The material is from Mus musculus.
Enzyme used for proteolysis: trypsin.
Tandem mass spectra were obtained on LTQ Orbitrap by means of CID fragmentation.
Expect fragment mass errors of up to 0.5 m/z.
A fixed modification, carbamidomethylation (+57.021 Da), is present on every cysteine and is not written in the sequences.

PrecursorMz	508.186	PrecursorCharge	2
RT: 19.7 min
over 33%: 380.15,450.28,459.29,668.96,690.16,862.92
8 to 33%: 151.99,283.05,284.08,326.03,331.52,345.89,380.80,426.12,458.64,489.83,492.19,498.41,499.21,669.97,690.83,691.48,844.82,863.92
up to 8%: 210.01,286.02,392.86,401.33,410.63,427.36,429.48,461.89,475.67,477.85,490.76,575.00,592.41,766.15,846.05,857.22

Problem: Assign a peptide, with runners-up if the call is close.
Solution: ASS(ph)PS(ph)PPGR
Confidence: 0.98

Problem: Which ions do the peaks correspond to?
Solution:
* 426.12 = y4
* 690.16 = y6
* 345.89 = y6(2+)
* 857.22 = y7
* 326.03 = b3
* 575.00 = y5-H2O
* 592.41 = y6-H3PO4
* 380.15 = y7-H3PO4(2+)
* 492.19 = b5-H3PO4
* 766.15 = b7-H2O
* 459.29 = p-H3PO4(2+)
* 499.21 = p-H2O(2+)

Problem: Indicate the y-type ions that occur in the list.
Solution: y4, y6 and y7.